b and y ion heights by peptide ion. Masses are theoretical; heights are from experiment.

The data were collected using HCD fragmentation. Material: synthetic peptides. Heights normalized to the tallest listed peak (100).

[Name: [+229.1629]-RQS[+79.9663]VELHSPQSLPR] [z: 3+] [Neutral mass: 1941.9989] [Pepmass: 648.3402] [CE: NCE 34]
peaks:
175.119, 13% <y1> / 257.669, 3% <b2++> / 272.172, 14% <y2> / 341.168, 5% <b3++> / 349.203, 15% <y6++> /
385.256, 5% <y3> / 386.271, 6% <b1> / 392.719, 4% <y7++> / 455.223, 56% <b5++> / 461.249, 17% <y8++> /
472.288, 14% <y4> / 511.765, 29% <b6++> / 517.791, 18% <y9++> / 580.295, 21% <b7++> / 600.346, 26% <y5> /
623.811, 12% <b8++> / 631.846, 5% <y11++> / 697.399, 100% <y6> / 784.431, 60% <y7> / 909.439, 5% <b5> /
921.490, 24% <y8> / 1022.523, 3% <b6> / 1034.574, 11% <y9> / 1163.617, 5% <y10>

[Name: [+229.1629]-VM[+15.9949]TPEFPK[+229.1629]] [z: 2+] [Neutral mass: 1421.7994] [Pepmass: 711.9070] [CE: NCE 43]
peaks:
329.239, 62% <b1> / 376.276, 27% <y1> / 473.328, 100% <y2> / 476.274, 9% <b2> / 577.322, 3% <b3> /
620.397, 17% <y3> / 749.440, 2% <y4> / 803.417, 2% <b5> / 846.492, 26% <y5> / 947.540, 2% <y6>

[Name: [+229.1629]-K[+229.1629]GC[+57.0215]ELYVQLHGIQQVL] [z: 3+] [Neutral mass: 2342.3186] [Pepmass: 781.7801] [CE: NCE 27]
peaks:
132.102, 11% <y1> / 231.170, 17% <y2> / 359.229, 11% <y3> / 467.265, 22% <b4++> / 487.287, 17% <y4> /
523.807, 22% <b5++> / 605.339, 33% <b6++> / 654.873, 22% <b7++> / 718.902, 83% <b8++> / 770.430, 11% <y13++> /
775.444, 100% <b9++> / 794.452, 11% <y7> / 843.974, 61% <b10++> / 872.484, 56% <b11++> / 929.026, 50% <b12++> /
993.056, 33% <b13++> / 1057.085, 17% <b14++> / 1106.619, 6% <b15++>

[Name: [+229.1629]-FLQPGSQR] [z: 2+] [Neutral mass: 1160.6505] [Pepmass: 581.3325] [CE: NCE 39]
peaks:
175.119, 56% <y1> / 303.178, 10% <y2> / 377.239, 50% <b1> / 390.210, 4% <y3> / 447.231, 4% <y4> /
490.323, 48% <b2> / 544.284, 48% <y5> / 618.381, 100% <b3> / 672.342, 16% <y6> / 772.456, 15% <b5> /
785.426, 33% <y7> / 859.488, 11% <b6>

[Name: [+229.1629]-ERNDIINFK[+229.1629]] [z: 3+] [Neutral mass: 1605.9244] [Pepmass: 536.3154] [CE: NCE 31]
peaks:
258.161, 3% <b2++> / 315.182, 3% <b3++> / 319.197, 1% <y3++> / 359.213, 1% <b1> / 372.696, 100% <b4++> /
376.276, 13% <y1> / 429.238, 17% <b5++> / 485.780, 14% <b6++> / 523.344, 15% <y2> / 542.801, 14% <b7++> /
616.335, 4% <b8++> / 624.867, 3% <y8++> / 637.387, 31% <y3> / 744.384, 4% <b4> / 750.471, 13% <y4> /
857.468, 4% <b5> / 863.555, 27% <y5> / 970.552, 3% <b6> / 978.582, 1% <y6> / 1084.595, 2% <b7> /
1092.625, 1% <y7>

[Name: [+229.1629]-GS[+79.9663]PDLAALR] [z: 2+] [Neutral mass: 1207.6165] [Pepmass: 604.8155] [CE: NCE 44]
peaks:
175.119, 100% <y1> / 272.184, 3% <y5++> / 287.192, 35% <b1> / 288.203, 11% <y2> / 359.240, 11% <y3> /
430.277, 12% <y4> / 454.190, 10% <b2> / 543.361, 98% <y5> / 658.388, 4% <y6> / 666.270, 22% <b4> /
755.441, 31% <y7> / 779.354, 6% <b5> / 850.391, 4% <b6>

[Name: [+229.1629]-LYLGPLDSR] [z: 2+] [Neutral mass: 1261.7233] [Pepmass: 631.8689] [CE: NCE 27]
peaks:
175.119, 2% <y1> / 262.151, 100% <y2> / 343.254, 8% <b1> / 506.318, 4% <b2> / 619.402, 4% <b3> /
644.336, 2% <y6> / 676.423, 2% <b4> / 757.420, 1% <y7> / 920.484, 2% <y8> / 1001.587, 19% <b7>

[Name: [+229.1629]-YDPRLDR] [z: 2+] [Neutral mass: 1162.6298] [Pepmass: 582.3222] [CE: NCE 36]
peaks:
175.119, 34% <y1> / 328.696, 10% <y5++> / 393.234, 4% <b1> / 403.230, 1% <y3> / 495.266, 4% <b6++> /
508.260, 100% <b2> / 656.384, 14% <y5> / 989.525, 15% <b6>

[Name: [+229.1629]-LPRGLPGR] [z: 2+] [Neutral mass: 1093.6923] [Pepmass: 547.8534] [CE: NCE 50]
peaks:
175.119, 100% <y1> / 232.140, 6% <y2> / 250.153, 3% <y5++> / 327.218, 7% <b4++> / 328.204, 3% <y6++> /
329.193, 40% <y3> / 343.254, 98% <b1> / 376.730, 6% <y7++> / 383.760, 1% <b5++> / 440.307, 4% <b2> /
442.277, 9% <y4> / 499.299, 28% <y5> / 653.430, 4% <b4> / 863.566, 2% <b6>

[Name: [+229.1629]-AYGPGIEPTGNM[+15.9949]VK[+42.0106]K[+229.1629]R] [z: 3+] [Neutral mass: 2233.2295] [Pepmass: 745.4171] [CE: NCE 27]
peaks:
175.119, 16% <y1> / 301.207, 43% <b1> / 401.279, 4% <y4++> / 464.271, 26% <b2> / 521.292, 25% <b3> /
531.818, 4% <y6++> / 560.329, 5% <y7++> / 659.379, 100% <y9++> / 675.366, 11% <b5> / 788.450, 16% <b6> /
857.480, 23% <y13++> / 885.990, 22% <y14++> / 917.493, 47% <b7> / 967.522, 20% <y15++> / 1030.566, 10% <b15++>